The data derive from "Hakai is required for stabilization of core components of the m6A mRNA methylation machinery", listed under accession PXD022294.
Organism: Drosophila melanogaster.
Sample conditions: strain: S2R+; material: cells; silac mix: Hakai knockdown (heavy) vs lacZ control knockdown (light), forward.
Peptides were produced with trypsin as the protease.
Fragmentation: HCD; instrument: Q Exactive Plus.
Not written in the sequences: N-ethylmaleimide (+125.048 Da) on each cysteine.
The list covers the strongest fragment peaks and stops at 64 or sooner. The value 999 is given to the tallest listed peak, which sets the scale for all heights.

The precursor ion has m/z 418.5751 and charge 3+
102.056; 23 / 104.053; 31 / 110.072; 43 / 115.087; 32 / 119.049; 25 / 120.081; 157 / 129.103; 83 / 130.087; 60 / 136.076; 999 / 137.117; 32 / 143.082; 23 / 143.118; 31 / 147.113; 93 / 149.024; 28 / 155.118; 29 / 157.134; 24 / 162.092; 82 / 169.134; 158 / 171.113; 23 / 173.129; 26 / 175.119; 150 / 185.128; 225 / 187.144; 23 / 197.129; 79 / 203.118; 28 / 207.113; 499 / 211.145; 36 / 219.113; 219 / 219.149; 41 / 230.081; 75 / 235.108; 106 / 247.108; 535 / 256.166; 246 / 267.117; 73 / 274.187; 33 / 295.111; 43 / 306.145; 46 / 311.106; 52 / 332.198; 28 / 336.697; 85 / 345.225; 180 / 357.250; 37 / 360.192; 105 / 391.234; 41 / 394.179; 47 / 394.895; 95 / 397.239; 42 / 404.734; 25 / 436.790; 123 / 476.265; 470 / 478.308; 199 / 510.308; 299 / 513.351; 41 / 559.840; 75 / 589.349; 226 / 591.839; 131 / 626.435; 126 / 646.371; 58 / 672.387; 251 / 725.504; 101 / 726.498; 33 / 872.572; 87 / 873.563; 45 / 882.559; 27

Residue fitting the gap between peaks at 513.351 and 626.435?
The separation is 113.084, consistent with leucine or isoleucine (L/I) at residue mass 113.084.

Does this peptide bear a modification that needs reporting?
Yes. To report: oxidation on M3.

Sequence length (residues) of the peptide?
The peptide has 10 residues.

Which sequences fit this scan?
AYM(+15.99)FVLRPIK
P(correct): 0.99
Alternative assignments: none

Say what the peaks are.
y1 +K (147.113); y3 +PI (357.250); y4 +R (513.351); y5 +L (626.435); y6 +V (725.504); y7 +F (872.572); y7 2+ (436.790); y8 2+ +M(+15.99) (510.308); y9 2+ +Y (591.839); y9 3+ (394.895); b2 +AY (235.108); y1-H2O (129.103); y1-NH3 (130.087); y8-CH4SO 2+ (478.308); y9-CH4SO 2+ (559.840); a2 (207.113); prec-CH4SO 3+ (397.239); M(+15.99)FV internal (394.179); immonium M (104.053); immonium F (120.081); immonium Y (136.076)